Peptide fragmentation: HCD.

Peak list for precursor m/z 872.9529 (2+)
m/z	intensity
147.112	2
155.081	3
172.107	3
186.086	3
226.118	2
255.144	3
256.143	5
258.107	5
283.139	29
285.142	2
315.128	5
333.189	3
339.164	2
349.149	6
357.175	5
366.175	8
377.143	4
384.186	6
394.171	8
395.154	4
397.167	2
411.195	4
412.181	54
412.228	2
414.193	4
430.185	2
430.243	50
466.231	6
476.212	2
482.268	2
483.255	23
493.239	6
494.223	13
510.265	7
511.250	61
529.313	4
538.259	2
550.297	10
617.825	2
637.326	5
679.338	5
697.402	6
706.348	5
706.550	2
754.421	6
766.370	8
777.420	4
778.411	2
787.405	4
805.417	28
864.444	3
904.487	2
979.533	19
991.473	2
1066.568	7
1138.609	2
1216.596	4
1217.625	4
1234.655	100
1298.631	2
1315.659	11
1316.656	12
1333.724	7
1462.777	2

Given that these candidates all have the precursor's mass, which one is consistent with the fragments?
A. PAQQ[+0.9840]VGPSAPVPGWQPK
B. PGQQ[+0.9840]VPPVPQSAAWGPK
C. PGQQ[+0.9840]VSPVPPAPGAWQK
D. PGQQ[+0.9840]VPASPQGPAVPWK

D.

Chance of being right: 99%
Peak assignments: y1 (147.112), y2 (333.189), y3 (430.243), y4 (529.313), y6 (697.402), y7 (754.421), y9 (979.533), y10 (1066.568), y12 (1234.655), y12++ (617.825), y13 (1333.724), y14 (1462.777), b2 (155.081), b3 (283.139), b4 (412.181), b5 (511.250), b7 (679.338), b8 (766.370), b10 (991.473), b13 (1216.596), b14 (1315.659), y12-NH3 (1217.625), y15-NH3++ (787.405), b4-H2O (394.171), b4-NH3 (395.154), b5-H2O (493.239), b5-NH3 (494.223), b14-NH3 (1298.631), a3 (255.144), a4 (384.186), a5 (483.255), prec-NH3++ (864.444), internal-GQ (186.086), internal-PQ (226.118), internal-QQ[+0.9840] (258.107), internal-GQQ[+0.9840] (315.128), internal-QQ[+0.9840]V (357.175), internal-GQQ[+0.9840]V (414.193), internal-PASPQG (538.259), internal-PQGPAV (550.297), b14 M+1 (1316.656)